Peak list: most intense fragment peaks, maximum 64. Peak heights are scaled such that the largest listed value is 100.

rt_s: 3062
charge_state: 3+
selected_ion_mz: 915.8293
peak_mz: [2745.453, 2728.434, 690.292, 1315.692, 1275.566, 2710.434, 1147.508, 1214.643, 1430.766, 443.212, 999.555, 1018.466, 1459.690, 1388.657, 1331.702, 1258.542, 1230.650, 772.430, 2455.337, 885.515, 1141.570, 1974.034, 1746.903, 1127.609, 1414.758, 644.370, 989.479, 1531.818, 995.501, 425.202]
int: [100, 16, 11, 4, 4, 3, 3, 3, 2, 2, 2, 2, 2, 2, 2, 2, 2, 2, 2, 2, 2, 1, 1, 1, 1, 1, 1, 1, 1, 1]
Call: YQQQGRLDKLTVTSQNLQLENLR, 90%
Modified residues: none | Chemical formula: C117H197N37O39 | Monoisotopic mass: 2744.4569 Da | Precursor error: +3.3 ppm | Bonds covered: 10 of 22 | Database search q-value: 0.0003 | Neutral mass: 2744.466 Da
Annotation: 644.37 [y5], 772.43 [y6], 885.52 [y7], 989.48 [b8], 999.56 [y8], 1127.61 [y9], 1214.64 [y10], 1230.65 [b10], 1315.69 [y11], 1331.70 [b11], 1414.76 [y12], 1430.77 [b12], 1531.82 [b13], 1746.90 [b15], 1974.03 [b17], 2745.45 [p]

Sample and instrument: Source species: Bos taurus. Take into account that no protease digestion was applied to these peptides.